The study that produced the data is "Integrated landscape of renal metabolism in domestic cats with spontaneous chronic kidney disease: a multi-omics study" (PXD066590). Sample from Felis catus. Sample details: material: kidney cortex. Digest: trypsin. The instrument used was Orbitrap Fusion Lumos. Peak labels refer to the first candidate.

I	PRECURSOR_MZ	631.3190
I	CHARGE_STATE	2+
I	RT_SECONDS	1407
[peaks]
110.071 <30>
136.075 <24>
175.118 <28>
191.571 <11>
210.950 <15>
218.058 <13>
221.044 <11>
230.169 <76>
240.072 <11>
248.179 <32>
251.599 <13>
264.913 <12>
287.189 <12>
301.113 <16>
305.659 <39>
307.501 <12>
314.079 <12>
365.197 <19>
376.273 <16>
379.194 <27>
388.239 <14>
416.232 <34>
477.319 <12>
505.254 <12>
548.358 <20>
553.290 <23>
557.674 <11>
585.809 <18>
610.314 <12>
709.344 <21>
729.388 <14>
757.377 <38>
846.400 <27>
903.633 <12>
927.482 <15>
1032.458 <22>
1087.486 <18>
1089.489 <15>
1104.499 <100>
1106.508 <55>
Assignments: y(1) (175.118); y(4) (505.254); y(6) (709.344); y(7) (846.400); b(1) (287.189); b(2) (416.232); b(3) (553.290); b(4) (610.314); b(4)(2+) (305.659); b(5) (757.377); b(5)(2+) (379.194); b(7) (927.482); a(2) (388.239); a(5) (729.388); imm. H (110.071); intact tag (230.169)
Suggested sequence: [TMT6plex]-GEHGFIGC[Carbamidomethyl]R (firm)
Modifications: a TMT 6/10/11-plex tag on the N-terminus and carbamidomethylation on C8 | Molecular formula: C51[13C]4H85N16[15N]O15S | Calculated monoisotopic mass: 1260.6236 Da | Error: -0.1 ppm | Backbone bonds with an ion: 7 of 8 | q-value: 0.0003 | Protein: Fascin (FSCN1, A0ABI7WIB7) | Residues: 390-398 | Protein's organism: Felis catus